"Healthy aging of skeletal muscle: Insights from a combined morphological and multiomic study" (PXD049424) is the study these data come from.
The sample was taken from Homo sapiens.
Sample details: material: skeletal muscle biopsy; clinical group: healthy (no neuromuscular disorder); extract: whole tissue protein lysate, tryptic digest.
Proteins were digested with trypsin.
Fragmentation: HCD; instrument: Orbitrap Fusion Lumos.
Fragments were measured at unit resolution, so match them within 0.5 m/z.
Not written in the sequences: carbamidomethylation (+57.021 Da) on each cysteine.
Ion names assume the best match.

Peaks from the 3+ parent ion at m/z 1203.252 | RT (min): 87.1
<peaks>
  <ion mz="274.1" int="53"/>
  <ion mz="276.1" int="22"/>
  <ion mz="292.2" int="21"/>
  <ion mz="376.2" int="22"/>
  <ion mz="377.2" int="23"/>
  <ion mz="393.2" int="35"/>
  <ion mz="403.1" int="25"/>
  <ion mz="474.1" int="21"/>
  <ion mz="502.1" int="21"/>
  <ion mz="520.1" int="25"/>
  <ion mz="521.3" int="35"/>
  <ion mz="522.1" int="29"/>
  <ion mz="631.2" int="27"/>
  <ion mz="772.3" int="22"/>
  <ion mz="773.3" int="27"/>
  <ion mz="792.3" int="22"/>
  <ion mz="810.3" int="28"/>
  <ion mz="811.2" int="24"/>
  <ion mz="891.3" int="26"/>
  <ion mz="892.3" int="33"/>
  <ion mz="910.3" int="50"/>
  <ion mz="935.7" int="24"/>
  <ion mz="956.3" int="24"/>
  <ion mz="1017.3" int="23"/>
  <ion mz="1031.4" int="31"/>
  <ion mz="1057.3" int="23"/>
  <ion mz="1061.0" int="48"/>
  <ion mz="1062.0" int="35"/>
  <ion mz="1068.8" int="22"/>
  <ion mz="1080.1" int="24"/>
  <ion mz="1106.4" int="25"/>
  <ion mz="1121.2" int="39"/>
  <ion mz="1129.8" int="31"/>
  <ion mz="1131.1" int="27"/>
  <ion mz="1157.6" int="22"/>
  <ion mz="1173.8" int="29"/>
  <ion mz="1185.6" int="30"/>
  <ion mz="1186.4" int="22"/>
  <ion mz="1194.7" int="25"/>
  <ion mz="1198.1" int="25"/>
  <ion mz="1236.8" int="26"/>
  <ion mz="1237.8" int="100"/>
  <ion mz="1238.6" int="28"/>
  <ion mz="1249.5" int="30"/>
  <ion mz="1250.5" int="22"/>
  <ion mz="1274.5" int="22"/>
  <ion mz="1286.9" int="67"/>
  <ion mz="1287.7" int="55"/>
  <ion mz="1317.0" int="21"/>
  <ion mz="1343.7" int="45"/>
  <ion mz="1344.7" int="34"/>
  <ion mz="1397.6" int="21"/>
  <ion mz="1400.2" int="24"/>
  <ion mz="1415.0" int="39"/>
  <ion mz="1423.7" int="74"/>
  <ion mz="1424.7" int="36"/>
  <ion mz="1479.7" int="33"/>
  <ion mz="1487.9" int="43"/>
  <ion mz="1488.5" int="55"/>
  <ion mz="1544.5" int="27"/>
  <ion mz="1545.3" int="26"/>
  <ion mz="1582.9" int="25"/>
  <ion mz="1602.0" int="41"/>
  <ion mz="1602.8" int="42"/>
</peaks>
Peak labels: 276.1 -> y_2 +EK | 521.3 -> y_5 +SAS | 891.3 -> y_8 +QEI | 1121.2 -> y_10 +DD | 1249.5 -> y_11 +K | 1582.9 -> y_13 +WF | 956.3 -> y_16^2 +SIQ | 1061.0 -> y_18^2 +PI | 1129.8 -> y_19^2 +H | 1286.9 -> y_23^2 | 1487.9 -> y_26^2 +ECI | 1544.5 -> y_27^2 +L | 1602.0 -> y_28^2 +D | 292.2 -> b_3 +GSF | 520.1 -> b_5 +ID | 892.3 -> b_17^2 | 274.1 -> b_3-H2O | 502.1 -> b_5-H2O | 1017.3 -> b_9-H2O | 377.2 -> a_4 | 792.3 -> b_15^2 or y_13^2 | 1106.4 -> b_20^2 or a_10 | 1250.5 -> y_11 isotope
Peptide call: GSFIDLECIVAGSHPISIQWFKDDQEISASEK selected as M+1
Match confidence: outside chance
Other possibilities: GSFIDLECIVAGSHPISIQ[+0.9840]WFKDDQEISASEK [outside chance]; GSFIDLECIVAGSHPISIQWFKDDQ[+0.9840]EISASEK [outside chance]
Observed mass: 3606.734 Da (M+1 peak)